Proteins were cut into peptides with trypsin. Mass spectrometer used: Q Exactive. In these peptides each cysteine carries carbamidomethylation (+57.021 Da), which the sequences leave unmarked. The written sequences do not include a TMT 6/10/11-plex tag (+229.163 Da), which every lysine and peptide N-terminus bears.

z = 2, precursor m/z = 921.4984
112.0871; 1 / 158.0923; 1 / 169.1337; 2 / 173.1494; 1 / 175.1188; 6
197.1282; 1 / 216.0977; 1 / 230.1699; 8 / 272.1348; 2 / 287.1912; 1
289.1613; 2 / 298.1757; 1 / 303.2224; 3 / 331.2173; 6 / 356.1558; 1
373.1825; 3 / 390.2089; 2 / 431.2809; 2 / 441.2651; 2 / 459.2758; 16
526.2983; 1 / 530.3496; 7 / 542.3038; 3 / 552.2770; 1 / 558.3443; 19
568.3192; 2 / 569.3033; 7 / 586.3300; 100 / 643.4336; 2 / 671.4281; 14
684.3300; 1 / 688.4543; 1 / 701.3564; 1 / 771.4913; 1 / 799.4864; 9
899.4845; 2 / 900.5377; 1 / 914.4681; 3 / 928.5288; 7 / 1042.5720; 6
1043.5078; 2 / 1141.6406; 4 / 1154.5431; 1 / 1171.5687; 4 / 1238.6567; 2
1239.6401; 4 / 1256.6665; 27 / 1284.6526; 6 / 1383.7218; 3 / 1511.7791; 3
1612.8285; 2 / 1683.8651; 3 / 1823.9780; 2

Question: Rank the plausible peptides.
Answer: TQVIQENVDPVTNR
Conf.: 0.99
Alternative assignments: none close

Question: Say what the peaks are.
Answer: {"imm R-NH3": 112.0871, "y1-NH3": 158.0923, "int(PV-CO)": 169.1337, "y1": 175.1188, "int(PV)": 197.1282, "int(TN)": 216.0977, "cleaved tag": 230.1699, "y2-NH3": 272.1348, "y2": 289.1613, "int(PVT)": 298.1757, "a1": 303.2224, "b1": 331.2173, "y3-NH3": 373.1825, "y3": 390.2089, "a2": 431.2809, "b2-H2O": 441.2651, "b2": 459.2758, "a3": 530.3496, "b3": 558.3443, "y5-H2O": 568.3192, "y5-NH3": 569.3033, "y5": 586.3300, "a4": 643.4336, "b4": 671.4281, "y6-NH3": 684.3300, "y6": 701.3564, "a5": 771.4913, "b5": 799.4864, "a6": 900.5377, "y8": 914.4681, "b6": 928.5288, "b7": 1042.5720, "y9": 1043.5078, "b8": 1141.6406, "y10-NH3": 1154.5431, "y10": 1171.5687, "b9-H2O": 1238.6567, "b9-NH3": 1239.6401, "b9": 1256.6665, "y11": 1284.6526, "y12": 1383.7218, "y13": 1511.7791}

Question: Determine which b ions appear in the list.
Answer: b1, b2, b3, b4, b5, b6, b7, b8 and b9.

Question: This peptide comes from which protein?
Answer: Clumping factor B (clfB, Q99R07), residues 502 to 515.

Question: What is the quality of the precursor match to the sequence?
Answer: m/z (calc) = 921.4996; error = -1.3 ppm.